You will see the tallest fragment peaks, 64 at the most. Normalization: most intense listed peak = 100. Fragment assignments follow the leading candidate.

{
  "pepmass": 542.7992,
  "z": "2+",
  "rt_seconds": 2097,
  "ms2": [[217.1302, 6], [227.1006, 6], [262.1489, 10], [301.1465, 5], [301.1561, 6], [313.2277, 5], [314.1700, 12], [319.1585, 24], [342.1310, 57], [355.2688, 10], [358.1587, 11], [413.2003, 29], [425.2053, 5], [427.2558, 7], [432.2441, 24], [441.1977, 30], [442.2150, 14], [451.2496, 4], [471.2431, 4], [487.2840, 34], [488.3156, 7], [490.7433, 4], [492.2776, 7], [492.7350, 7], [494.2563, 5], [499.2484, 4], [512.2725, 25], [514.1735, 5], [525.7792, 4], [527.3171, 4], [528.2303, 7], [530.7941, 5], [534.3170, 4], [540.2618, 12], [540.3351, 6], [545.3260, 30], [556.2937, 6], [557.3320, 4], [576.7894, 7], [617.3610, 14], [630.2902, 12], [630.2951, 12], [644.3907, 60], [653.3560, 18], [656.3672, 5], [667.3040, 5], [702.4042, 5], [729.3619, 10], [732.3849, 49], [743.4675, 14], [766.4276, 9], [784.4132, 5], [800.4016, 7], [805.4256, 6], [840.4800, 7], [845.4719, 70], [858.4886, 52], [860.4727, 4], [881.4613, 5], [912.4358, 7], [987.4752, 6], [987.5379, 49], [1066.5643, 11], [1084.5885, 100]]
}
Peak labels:
m/z 319.1585: y(3) +DGK
m/z 432.2441: y(4) +L
m/z 545.3260: y(5) +L
m/z 644.3907: y(6) +V
m/z 743.4675: y(7) +V
m/z 858.4886: y(8) +D
m/z 987.5379: y(9) +E
m/z 227.1006: b(2) +PE
m/z 342.1310: b(3) +D
m/z 441.1977: b(4) +V
m/z 540.2618: b(5) +V
m/z 653.3560: b(6) +L
m/z 766.4276: b(7) +L
m/z 881.4613: b(8) +D
m/z 301.1465: y(3)-18
m/z 527.3171: y(5)-18
m/z 840.4800: y(8)-18
m/z 413.2003: a(4)
m/z 512.2725: a(5)
m/z 1084.5885: prec
m/z 314.1700: internal DVV
m/z 427.2558: internal DVVL
Best candidate: PEDVVLLDGK (firm)
Intensity explained: 58%
Bond coverage: 8 of 9
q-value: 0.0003
Organism: Caulobacter vibrioides
Stretches of unproven order: G9-K10

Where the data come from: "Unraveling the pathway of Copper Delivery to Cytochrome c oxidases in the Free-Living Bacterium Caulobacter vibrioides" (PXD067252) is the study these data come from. The sample originates from Caulobacter vibrioides NA1000. Experimental condition: strain: NA1000; material: whole cells. Digestion: trypsin. Run on timsTOF Pro.